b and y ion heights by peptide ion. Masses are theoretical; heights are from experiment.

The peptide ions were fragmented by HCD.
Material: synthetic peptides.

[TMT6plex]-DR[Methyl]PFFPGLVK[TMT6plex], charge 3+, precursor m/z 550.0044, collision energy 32
[258.161,20] "b(2) 2+"
[345.197,13] "b(1)"
[371.755,92] "y(5) 2+"
[376.276,66] "y(1)"
[380.221,11] "b(4) 2+"
[453.755,38] "b(5) 2+"
[475.344,69] "y(2)"
[502.282,15] "b(6) 2+"
[515.314,4] "b(2)"
[530.792,22] "b(7) 2+"
[587.335,38] "b(8) 2+"
[588.428,21] "y(3)"
[636.869,24] "b(9) 2+"
[645.450,56] "y(4)"
[652.408,21] "y(9) 2+"
[742.502,100] "y(5)"
[759.435,5] "b(4)"
[906.503,18] "b(5)"
[1060.578,6] "b(7)"
[1133.692,6] "y(8)"
[1173.662,6] "b(8)"
[1272.730,6] "b(9)"

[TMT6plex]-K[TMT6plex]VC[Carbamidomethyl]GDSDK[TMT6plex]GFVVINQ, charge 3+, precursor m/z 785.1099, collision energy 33
[147.076,50] "y(1)"
[261.119,72] "y(2)"
[294.218,8] "b(1) 2+"
[343.752,8] "b(2) 2+"
[374.203,14] "y(3)"
[423.767,8] "b(3) 2+"
[473.272,3] "y(4)"
[509.791,50] "b(5) 2+"
[553.307,6] "b(6) 2+"
[587.428,11] "b(1)"
[610.821,36] "b(7) 2+"
[686.497,3] "b(2)"
[789.450,11] "b(8) 2+"
[817.961,8] "b(9) 2+"
[891.495,53] "b(10) 2+"
[941.029,86] "b(11) 2+"
[990.563,100] "b(12) 2+"
[1018.576,11] "b(5)"
[1047.105,31] "b(13) 2+"
[1104.127,22] "b(14) 2+"
[1105.608,8] "b(6)"
[1133.688,3] "y(8)"
[1220.635,11] "b(7)"

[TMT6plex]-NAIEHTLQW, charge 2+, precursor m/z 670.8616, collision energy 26
[333.156,15] "y(2)"
[344.213,1] "b(1)"
[397.722,15] "b(5) 2+"
[415.250,2] "b(2)"
[446.240,2] "y(3)"
[448.245,46] "b(6) 2+"
[504.787,26] "b(7) 2+"
[528.334,8] "b(3)"
[547.287,3] "y(4)"
[568.817,100] "b(8) 2+"
[657.377,21] "b(4)"
[684.346,4] "y(5)"
[794.436,20] "b(5)"
[813.389,1] "y(6)"
[895.484,21] "b(6)"
[1008.568,29] "b(7)"

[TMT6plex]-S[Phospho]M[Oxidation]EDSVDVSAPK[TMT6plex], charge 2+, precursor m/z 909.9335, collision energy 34
[376.276,16] "y(1)"
[397.169,10] "b(1)"
[473.328,100] "y(2)"
[544.366,18] "y(3)"
[631.398,24] "y(4)"
[673.247,1] "b(3)"
[730.466,24] "y(5)"
[788.273,3] "b(4)"
[845.493,12] "y(6)"
[944.561,3] "y(7)"
[1031.593,12] "y(8)"
[1089.401,3] "b(7)"
[1146.620,3] "y(9)"
[1188.469,1] "b(8)"
[1275.663,1] "y(10)"

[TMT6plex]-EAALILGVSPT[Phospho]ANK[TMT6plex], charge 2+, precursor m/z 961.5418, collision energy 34
[359.213,22] "b(1)"
[376.276,100] "y(1)"
[430.250,22] "b(2)"
[490.319,19] "y(2)"
[501.287,58] "b(3)"
[561.356,32] "y(3)"
[614.371,81] "b(4)"
[727.455,71] "b(5)"
[839.423,4] "y(5)"
[840.539,45] "b(6)"
[897.561,36] "b(7)"
[926.455,5] "y(6)"
[996.629,29] "b(8)"
[1083.661,22] "b(9)"
[1195.629,6] "y(9)"